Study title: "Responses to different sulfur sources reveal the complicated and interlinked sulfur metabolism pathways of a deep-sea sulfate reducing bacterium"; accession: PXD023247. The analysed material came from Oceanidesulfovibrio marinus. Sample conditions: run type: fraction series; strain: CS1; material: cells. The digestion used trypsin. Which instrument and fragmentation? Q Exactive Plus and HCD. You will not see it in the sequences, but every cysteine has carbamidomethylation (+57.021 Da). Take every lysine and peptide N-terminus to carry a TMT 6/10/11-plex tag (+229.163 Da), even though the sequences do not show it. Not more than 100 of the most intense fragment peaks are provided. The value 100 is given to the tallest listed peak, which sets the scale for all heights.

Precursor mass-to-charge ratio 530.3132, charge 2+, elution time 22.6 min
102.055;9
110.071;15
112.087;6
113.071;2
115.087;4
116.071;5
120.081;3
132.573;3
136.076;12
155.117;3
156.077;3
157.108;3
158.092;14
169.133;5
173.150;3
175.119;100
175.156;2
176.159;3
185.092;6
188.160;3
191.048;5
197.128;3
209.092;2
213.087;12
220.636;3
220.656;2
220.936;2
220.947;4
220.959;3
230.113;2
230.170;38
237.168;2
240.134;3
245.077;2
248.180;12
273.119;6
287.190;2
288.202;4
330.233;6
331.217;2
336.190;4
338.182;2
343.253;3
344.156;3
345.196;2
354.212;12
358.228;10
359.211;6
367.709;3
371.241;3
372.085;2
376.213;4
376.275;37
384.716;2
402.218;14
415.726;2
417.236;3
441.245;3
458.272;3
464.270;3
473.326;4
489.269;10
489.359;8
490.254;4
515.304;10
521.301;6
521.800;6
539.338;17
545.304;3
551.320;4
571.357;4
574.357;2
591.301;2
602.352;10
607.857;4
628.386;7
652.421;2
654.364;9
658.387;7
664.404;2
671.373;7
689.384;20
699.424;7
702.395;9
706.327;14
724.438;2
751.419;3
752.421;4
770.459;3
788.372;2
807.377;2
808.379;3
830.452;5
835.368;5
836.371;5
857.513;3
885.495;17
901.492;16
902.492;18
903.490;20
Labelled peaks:
mz,ion
112.087,R-NH3 immonium
157.108,y1-H2O
158.092,y1-NH3
175.119,y1
220.636,y4-H2O 2+
230.170,tag ion
330.233,a1
354.212,y3-NH3
358.228,b1
371.241,y3
441.245,y4-NH3
458.272,y4
489.269,b2
521.301,p-H2O 2+
521.800,p-NH3 2+
571.357,y5
574.357,a3
602.352,b3
671.373,b4-H2O
689.384,b4
702.395,y6
ID: QMISPVR
Certainty: 0.99
Close rivals: none
PTMs: only the fixed ones
Monoisotopic mass: 1058.6109 Da
Explained intensity: 38%
Cleavages seen: 5 of 6
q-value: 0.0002
Apparently also in the isolation window: EMTDEPDYK, 3+, precursor 529.27. Ions: y1 376.275, b2 490.254, y2 539.338, b3 591.301, y3 654.364, b4 706.327, y4 751.419, b5 835.368